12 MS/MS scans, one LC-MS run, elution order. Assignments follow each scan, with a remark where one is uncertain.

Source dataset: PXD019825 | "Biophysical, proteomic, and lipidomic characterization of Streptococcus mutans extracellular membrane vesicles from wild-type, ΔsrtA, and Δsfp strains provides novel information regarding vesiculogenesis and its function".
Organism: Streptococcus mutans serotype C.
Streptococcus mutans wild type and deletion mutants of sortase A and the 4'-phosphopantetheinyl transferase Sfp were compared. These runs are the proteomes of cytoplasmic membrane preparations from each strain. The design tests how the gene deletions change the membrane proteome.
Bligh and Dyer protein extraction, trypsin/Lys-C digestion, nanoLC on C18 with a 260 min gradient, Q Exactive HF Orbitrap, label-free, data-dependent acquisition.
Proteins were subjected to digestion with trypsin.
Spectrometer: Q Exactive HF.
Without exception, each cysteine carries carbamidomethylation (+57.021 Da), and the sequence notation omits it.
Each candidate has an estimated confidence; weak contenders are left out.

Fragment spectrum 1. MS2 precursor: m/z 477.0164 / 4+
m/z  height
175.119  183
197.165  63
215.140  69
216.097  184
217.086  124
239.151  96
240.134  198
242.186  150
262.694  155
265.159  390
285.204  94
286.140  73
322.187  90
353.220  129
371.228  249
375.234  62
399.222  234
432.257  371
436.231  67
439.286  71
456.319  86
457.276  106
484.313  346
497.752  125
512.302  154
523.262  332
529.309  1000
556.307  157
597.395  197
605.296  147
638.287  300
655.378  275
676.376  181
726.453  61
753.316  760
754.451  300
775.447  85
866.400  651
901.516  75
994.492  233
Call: none found
Measured neutral mass: 1904.036 Da
Part of the spectrum fits: KLGQEVVFPGVTR (3+), giving y1 175.119, b2 242.186, y3 375.234, y4 432.257, y5 529.309, b5 556.307, b6 655.378, y6 676.376, b7 754.451, y7 775.447, b8 901.516

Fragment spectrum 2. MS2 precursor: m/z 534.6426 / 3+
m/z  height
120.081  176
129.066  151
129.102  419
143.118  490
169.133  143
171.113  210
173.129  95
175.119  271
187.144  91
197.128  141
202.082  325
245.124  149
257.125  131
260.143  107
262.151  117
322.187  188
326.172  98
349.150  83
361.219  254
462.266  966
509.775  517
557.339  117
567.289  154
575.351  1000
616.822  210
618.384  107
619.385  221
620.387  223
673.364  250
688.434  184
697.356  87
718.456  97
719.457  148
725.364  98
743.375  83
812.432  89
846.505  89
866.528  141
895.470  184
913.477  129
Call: AVMKPVEGTILTVSR at M+1, good, 90%
Formula: C70H125N19O21S
Matched intensity: 54%
Measured neutral mass: 1600.906 Da (M+1 peak)
Order not shown by the fragments: A1-V2, M3-E7
Assigned peaks:
m/z 575.351: y5
m/z 462.266: y4
m/z 143.118: a2
m/z 175.119: y1
m/z 361.219: y3
m/z 171.113: b2
m/z 895.470: b9-H2O
m/z 688.434: y6
m/z 245.124: y2-NH3
m/z 169.133: internal-PV-CO
m/z 197.128: internal-PV
m/z 913.477: b9
m/z 557.339: y5-H2O
m/z 262.151: y2
m/z 260.143: internal-MK
m/z 326.172: internal-PVE
m/z 812.432: b8
m/z 846.505: y8

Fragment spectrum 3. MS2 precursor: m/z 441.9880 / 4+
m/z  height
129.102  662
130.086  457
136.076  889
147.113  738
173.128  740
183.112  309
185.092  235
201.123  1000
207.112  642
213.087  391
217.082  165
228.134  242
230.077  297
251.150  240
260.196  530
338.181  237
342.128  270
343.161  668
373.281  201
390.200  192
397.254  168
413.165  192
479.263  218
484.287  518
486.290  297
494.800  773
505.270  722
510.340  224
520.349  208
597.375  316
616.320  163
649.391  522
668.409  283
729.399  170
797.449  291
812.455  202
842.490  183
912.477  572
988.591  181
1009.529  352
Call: no confident match
Measured neutral mass: 1763.923 Da

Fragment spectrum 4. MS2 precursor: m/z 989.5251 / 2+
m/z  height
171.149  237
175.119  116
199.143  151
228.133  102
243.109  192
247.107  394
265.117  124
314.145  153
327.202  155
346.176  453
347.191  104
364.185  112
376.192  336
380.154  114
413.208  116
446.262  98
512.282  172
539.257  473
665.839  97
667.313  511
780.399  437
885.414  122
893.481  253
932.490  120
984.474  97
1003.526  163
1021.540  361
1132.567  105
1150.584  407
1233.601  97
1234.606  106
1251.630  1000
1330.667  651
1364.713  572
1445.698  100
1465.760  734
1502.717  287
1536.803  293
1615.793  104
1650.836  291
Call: unassigned
Measured neutral mass: 1977.036 Da
Part of the spectrum fits: YTVLGDPTEACLNVVAEK (2+), giving b2 265.117, y3 347.191, b3 364.185, y4 446.262, y8 932.490, y9 1003.526, y10 1132.567, y12 1330.667, y13 1445.698, y14 1502.717, y15 1615.793

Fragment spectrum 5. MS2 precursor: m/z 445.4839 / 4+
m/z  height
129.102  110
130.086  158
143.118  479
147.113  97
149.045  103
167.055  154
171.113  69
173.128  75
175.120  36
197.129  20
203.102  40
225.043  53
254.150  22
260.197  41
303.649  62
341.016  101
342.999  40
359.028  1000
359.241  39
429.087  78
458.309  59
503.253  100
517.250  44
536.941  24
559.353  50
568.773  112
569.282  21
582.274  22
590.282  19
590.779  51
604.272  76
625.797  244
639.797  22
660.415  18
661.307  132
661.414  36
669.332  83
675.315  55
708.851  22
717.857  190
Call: GLPTWSYDDKNEILK, tentative, 40%
Measured neutral mass: 1777.906 Da
Assigned peaks:
m/z 143.118: a2
m/z 130.086: y1-NH3
m/z 129.102: y1-H2O
m/z 147.113: y1
m/z 171.113: b2
m/z 260.197: y2
m/z 536.941: y13 3+
m/z 582.274: b10 2+

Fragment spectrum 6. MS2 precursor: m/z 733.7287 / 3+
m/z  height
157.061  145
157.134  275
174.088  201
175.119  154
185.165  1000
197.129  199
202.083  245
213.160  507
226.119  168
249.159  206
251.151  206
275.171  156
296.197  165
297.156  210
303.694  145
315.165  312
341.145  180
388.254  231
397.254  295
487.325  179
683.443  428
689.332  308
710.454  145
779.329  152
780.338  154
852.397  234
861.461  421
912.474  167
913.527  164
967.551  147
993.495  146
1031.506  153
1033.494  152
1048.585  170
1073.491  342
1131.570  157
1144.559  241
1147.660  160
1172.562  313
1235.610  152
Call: not identified
Measured neutral mass: 2198.164 Da

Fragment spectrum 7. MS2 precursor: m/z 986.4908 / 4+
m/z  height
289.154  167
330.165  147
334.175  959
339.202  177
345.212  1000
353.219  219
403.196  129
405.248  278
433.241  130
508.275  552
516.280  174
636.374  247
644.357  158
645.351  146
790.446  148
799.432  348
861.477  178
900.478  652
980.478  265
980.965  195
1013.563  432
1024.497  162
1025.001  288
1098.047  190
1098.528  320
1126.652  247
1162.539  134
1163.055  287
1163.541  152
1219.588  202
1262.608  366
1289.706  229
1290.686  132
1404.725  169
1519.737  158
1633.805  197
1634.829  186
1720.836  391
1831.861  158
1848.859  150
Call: none found
Measured neutral mass: 3941.934 Da
Part of the spectrum fits: LGYVSLEFAQQSNDDYLLTYKYPTK (3+), giving b3 334.175, y3 345.212, y4 508.275, y5 636.374, y6 799.432, y7 900.478, y8 1013.563, y9 1126.652, y10 1289.706, y13 1633.805, y14 1720.836

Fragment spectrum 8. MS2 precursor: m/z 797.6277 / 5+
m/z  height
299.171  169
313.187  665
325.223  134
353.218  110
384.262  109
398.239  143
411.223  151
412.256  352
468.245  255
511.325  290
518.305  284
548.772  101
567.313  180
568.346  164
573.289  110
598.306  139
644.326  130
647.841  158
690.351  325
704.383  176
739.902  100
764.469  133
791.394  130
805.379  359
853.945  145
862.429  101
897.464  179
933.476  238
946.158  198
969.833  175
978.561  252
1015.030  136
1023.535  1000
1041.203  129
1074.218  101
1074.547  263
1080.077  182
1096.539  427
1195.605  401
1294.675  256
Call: unassigned
Measured neutral mass: 3983.102 Da

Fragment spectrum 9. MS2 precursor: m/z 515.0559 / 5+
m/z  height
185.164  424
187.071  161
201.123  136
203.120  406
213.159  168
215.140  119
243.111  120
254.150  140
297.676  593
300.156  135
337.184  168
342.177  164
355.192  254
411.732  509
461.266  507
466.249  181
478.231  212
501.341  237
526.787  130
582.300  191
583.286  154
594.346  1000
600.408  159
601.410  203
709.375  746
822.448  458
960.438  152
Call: no reliable match
Measured neutral mass: 2570.243 Da

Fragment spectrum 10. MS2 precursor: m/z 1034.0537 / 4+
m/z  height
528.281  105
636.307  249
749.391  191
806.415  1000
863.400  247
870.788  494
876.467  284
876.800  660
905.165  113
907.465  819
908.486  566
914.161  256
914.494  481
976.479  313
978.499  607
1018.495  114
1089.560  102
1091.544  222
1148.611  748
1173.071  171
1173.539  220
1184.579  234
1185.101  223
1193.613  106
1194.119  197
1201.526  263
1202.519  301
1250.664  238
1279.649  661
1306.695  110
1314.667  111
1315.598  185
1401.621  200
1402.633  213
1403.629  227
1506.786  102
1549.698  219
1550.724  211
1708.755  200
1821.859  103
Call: no reliable match
Measured neutral mass: 4132.186 Da

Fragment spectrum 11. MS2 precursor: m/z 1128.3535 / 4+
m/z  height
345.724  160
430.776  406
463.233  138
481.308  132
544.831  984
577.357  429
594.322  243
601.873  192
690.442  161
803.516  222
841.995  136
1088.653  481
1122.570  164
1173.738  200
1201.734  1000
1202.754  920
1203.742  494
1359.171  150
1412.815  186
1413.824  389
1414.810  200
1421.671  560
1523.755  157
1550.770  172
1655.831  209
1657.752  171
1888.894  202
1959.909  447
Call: no reliable match
Measured neutral mass: 4509.385 Da

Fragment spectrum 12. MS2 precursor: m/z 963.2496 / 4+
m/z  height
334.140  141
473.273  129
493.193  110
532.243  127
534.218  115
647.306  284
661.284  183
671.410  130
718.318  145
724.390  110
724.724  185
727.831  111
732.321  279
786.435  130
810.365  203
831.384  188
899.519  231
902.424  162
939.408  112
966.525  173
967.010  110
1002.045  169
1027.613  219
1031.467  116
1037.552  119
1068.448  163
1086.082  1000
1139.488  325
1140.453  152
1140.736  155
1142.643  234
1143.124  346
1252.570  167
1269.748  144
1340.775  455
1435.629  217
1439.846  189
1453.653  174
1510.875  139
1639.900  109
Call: unknown
Measured neutral mass: 3848.969 Da